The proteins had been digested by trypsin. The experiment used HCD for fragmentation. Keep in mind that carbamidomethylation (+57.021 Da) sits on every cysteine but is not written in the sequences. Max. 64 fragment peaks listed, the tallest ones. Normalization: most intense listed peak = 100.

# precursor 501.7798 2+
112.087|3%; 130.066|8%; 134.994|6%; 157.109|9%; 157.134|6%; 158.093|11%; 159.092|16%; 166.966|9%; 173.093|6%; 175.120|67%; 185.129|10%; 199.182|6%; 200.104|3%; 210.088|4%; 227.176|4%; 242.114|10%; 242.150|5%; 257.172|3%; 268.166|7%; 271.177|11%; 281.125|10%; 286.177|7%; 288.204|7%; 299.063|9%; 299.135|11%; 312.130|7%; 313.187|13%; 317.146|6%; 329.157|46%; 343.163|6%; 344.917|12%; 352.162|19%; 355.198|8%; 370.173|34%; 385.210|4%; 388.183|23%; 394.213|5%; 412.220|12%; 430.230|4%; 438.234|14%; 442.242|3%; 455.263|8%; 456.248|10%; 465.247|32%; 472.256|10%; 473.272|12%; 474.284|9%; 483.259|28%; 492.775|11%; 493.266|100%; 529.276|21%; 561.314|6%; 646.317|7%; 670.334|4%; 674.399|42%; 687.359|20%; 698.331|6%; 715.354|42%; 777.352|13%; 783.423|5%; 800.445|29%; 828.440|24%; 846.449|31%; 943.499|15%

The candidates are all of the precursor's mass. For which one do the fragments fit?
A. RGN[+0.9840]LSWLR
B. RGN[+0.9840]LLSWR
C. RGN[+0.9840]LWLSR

Candidate A.

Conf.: 0.99
Interpreted peaks: y(1) +R at 175.12, y(2) +L at 288.20, y(3) +W at 474.28, y(4) +S at 561.31, y(5) +L at 674.40, y(7) +GN[+0.9840] at 846.45, b(3) +RGN[+0.9840] at 329.16, b(4) +L at 442.24, b(5) +S at 529.28, b(6) +W at 715.35, b(7) +L at 828.44, y(1)-H2O at 157.11, y(1)-NH3 at 158.09, y(2)-NH3 at 271.18, b(3)-NH3 at 312.13, b(6)-NH3 at 698.33, a(6) at 687.36, a(7) at 800.45, precursor-H2O(2+) at 492.78, precursor-NH3(2+) at 493.27, immonium R-NH3 at 112.09, immonium W at 159.09